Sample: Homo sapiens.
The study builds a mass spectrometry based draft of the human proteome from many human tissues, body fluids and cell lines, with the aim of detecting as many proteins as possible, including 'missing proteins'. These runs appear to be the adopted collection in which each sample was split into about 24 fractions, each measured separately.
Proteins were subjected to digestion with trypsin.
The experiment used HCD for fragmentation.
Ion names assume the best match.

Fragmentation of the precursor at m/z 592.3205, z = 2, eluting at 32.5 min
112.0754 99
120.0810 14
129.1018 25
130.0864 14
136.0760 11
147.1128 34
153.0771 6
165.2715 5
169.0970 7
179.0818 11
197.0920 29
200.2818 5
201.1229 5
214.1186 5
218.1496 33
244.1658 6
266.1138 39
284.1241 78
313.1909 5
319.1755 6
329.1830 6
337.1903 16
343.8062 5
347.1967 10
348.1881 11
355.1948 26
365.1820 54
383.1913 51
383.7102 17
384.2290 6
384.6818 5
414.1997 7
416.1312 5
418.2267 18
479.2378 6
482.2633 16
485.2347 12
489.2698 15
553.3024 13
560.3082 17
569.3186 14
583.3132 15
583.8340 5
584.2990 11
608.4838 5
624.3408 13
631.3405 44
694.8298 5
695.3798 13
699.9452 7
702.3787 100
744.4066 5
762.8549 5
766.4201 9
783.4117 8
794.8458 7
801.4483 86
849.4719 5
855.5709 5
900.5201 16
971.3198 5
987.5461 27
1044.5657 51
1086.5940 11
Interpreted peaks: 112.0754 is a1+, 129.1018 is y1-H2O+, 130.0864 is y1-NH3+, 147.1128 is y1+, 169.0970 is a2+, 179.0818 is b2-H2O+, 197.0920 is b2+, 201.1229 is y2-NH3+, 214.1186 is AAA internal, 218.1496 is y2+, 266.1138 is b3-H2O+, 284.1241 is b3+, 329.1830 is y3-H2O+, 347.1967 is y3+, 365.1820 is b4-H2O+, 383.1913 is b4+, 418.2267 is y4+, 482.2633 is b5+, 489.2698 is y5+, 553.3024 is b6+, 560.3082 is y6+, 583.3132 is precursor-H2O++, 624.3408 is b7+, 631.3405 is y7+, 695.3798 is b8+, 702.3787 is y8+, 766.4201 is b9+, 801.4483 is y9+, 900.5201 is y10+, 987.5461 is y11+, 1044.5657 is y12+
Candidate sequences:
1) (ac)-PGSVVAAAAAEAK 99%
Modified residues: acetylation on the N-terminus
Calculated mass: 1182.6245 Da
Precursor error: +1.7 ppm
Explained intensity: 78%
Bonds covered: 12 of 12
Protein: Methyl-CpG-binding protein 2 (MECP2, P51608)
Residues: 272-284
Species: Homo sapiens
Observed mass: 1182.626 Da